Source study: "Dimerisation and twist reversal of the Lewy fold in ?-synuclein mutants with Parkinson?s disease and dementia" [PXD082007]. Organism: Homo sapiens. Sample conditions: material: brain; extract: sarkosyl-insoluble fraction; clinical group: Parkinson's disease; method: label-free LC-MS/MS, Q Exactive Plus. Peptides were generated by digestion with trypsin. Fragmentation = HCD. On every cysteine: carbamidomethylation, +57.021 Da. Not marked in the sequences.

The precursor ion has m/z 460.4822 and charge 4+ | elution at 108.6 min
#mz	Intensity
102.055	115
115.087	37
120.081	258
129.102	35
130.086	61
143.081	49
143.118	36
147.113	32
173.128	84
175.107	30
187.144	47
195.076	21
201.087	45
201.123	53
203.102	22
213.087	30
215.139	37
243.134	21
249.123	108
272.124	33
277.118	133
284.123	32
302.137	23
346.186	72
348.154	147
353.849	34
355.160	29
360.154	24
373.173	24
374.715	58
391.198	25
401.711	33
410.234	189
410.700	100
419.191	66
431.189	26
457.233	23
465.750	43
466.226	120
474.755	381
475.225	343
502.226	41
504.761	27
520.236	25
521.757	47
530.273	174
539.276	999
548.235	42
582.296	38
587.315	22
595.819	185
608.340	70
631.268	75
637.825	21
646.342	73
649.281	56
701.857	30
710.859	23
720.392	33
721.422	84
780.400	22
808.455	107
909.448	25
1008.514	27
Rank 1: FEAAETLEEAAMRSRK - 99%
Calculated mass: 1837.8992 Da
Error: +0.2 ppm
Matched intensity: 70%
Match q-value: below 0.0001
Annotated peaks: 102.055 immonium E; 115.087 internal-AA-CO; 120.081 immonium F; 129.102 y1-H2O+; 130.086 y1-NH3+; 143.081 internal-AA; 147.113 y1+; 187.144 internal-TL-CO; 201.087 internal-EA; 215.139 internal-TL; 243.134 internal-LE; 249.123 a2+; 272.124 internal-EAA; 277.118 b2+; 284.123 internal-AET-H2O; 302.137 internal-AET; 348.154 b3+; 373.173 internal-AAET; 374.715 y6++; 391.198 a4+; 410.234 y7++; 419.191 b4+; 465.750 y8-H2O++; 474.755 y8++; 520.236 a5+; 530.273 y9-H2O++; 539.276 y9++; 548.235 b5+; 595.819 y10++; 631.268 b6-H2O+; 637.825 y11-NH3++; 646.342 y11++; 649.281 b6+; 701.857 y12-H2O++; 710.859 y12++